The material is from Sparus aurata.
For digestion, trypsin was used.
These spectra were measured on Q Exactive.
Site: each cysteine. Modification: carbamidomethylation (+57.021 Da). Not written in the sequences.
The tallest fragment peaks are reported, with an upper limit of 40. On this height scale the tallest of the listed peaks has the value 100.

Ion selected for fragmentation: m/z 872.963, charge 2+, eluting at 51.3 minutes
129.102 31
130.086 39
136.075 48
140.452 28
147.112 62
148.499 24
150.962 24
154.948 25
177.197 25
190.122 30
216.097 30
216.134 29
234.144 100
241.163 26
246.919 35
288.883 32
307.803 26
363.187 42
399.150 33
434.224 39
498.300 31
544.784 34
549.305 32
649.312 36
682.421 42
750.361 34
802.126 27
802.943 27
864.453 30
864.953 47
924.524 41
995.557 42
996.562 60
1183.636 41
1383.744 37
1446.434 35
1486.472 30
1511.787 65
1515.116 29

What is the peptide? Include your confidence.
ILRDALNQATSQAESK
Probability: 0.99

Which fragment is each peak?
129.102 y1-H2O
130.086 y1-NH3
147.112 y1
216.097 int. SQ
216.134 y2-H2O
234.144 y2
363.187 y3
434.224 y4
498.300 b4
649.312 y6
682.421 b6
750.361 y7
864.453 prec-NH3++
864.953 prec-NH3++ isotope
924.524 b8
995.557 b9
1183.636 b11
1511.787 b14

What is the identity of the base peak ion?
The ion at m/z 234.144 is y2, corresponding to the last 2 residues (SK), charge 1+.

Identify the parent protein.
Ribosome binding protein 1a (RRBP1, A0A671YV38), residues 469 to 484.

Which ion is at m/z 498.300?
The ion at m/z 498.300 is b4, corresponding to the first 4 residues (ILRD), charge 1+.